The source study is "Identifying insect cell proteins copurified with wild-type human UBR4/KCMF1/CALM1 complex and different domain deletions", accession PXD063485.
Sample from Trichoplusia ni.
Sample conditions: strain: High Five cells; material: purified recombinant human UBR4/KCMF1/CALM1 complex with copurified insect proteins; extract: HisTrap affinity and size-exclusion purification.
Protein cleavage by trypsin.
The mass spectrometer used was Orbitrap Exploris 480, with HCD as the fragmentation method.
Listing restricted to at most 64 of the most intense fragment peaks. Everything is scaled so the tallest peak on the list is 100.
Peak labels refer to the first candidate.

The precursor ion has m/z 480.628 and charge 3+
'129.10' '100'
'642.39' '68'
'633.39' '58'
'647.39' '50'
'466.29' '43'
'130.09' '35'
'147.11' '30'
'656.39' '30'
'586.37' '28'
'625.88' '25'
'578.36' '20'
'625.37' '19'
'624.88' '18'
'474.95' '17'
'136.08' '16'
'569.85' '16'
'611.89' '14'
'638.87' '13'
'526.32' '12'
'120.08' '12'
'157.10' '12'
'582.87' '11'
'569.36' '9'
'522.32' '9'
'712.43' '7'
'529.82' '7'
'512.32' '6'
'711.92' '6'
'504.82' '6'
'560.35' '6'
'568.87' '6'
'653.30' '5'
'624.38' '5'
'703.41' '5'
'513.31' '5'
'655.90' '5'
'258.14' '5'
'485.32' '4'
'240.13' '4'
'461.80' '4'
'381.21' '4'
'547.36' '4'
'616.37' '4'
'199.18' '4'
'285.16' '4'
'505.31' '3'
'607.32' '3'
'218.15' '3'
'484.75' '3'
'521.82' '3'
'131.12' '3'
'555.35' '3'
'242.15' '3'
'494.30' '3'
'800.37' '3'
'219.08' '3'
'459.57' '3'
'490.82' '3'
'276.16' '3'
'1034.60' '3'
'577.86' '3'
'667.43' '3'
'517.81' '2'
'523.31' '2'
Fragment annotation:
a1: 129.10
y1-17: 130.09
y1: 147.11
b1: 157.10
int QI: 242.15
y2-18: 258.14
y2: 276.16
b2: 285.16
b3-17: 381.21
b7^2: 461.80
precursor-17^3: 474.95
y8-17^2: 513.31
b8-17^2: 517.81
y8^2: 521.82
b8^2: 526.32
y9-18^2: 569.36
y9-17^2: 569.85
b9^2: 582.87
y10-18^2: 633.39
b10-17^2: 638.87
y10^2: 642.39
b10^2: 647.39
b5: 667.43
b8-17: 1034.60
Proposed sequence: (+43.01)-IQIRLVRELEK
How sure: highly likely, 90%
Formula: C63H114N20O18
Theoretical neutral mass: 1438.8620 Da
Intensity explained: 57%
Cleavages seen: 8 of 10
Protein match: 40S ribosomal protein S7 (LOC113494209, A0A7E5VIY2)
Position in protein: 71-81
Species: Trichoplusia ni